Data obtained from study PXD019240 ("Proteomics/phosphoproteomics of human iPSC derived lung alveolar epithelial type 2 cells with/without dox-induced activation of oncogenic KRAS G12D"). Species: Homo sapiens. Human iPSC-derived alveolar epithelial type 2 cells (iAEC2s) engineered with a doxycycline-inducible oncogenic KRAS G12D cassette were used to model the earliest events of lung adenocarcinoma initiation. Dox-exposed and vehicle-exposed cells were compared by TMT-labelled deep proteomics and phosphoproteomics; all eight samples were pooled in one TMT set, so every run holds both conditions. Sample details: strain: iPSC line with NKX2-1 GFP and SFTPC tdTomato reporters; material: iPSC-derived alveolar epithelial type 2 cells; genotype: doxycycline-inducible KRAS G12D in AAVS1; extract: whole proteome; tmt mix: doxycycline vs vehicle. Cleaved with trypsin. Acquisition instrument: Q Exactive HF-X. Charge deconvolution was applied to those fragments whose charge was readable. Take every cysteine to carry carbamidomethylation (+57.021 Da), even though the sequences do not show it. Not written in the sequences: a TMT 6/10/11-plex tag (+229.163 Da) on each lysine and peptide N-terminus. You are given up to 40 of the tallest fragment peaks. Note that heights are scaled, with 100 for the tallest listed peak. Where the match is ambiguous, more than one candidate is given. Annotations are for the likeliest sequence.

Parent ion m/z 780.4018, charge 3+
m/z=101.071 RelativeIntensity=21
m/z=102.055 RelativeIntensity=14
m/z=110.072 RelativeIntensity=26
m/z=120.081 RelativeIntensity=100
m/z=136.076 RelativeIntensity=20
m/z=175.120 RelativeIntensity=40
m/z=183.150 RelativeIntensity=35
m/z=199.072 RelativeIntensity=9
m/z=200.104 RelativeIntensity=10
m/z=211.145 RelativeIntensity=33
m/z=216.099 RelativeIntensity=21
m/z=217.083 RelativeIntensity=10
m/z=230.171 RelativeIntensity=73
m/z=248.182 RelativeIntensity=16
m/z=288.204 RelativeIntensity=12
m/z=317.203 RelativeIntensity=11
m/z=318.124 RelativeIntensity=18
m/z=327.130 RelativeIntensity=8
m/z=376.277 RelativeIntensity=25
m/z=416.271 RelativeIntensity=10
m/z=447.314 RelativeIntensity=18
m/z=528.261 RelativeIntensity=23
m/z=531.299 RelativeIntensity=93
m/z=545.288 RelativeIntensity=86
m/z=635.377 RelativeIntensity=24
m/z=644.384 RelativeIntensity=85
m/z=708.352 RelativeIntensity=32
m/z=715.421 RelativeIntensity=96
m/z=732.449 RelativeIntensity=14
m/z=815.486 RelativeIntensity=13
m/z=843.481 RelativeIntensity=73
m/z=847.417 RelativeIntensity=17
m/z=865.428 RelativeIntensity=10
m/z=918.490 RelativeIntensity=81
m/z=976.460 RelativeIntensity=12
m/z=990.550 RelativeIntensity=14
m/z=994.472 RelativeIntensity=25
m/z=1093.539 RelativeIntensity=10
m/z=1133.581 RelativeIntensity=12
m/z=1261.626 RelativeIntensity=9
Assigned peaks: 101.071 [immonium Q] | 102.055 [immonium E] | 120.081 [immonium F] | 136.076 [immonium Y] | 175.120 [y1] | 183.150 [int PL-CO] | 199.072 [int SE-H2O] | 200.104 [int AQ] | 211.145 [int PL] | 216.099 [int NT] | 217.083 [int SE] | 230.171 [intact tag] | 317.203 [b1] | 318.124 [y2-NH3] | 416.271 [b2] | 528.261 [y4-NH3] | 531.299 [b3] | 545.288 [y4] | 644.384 [b4] | 708.352 [y5] | 715.421 [b5] | 815.486 [a6] | 843.481 [b6] | 918.490 [y7] | 990.550 [b7] | 1133.581 [y9]
Interpretation: SVDLAQFSENTPLYPICR
Confidence in the match: 99%
Competing matches: none
Mods: only the fixed ones
Formula: C101[13C]4H164N25[15N]O32S
Calculated monoisotopic mass: 2338.1830 Da
Precursor mass error: +0.2 ppm
Matched intensity: 82%
Bonds covered: 12 of 17
Protein match: Protein lin-37 homolog (LIN37, Q96GY3)
Taxon: Homo sapiens
Measured neutral mass: 2338.184 Da
Residues whose order the peaks leave open: S8-E9, N10-T11, P12-L13, P15-C17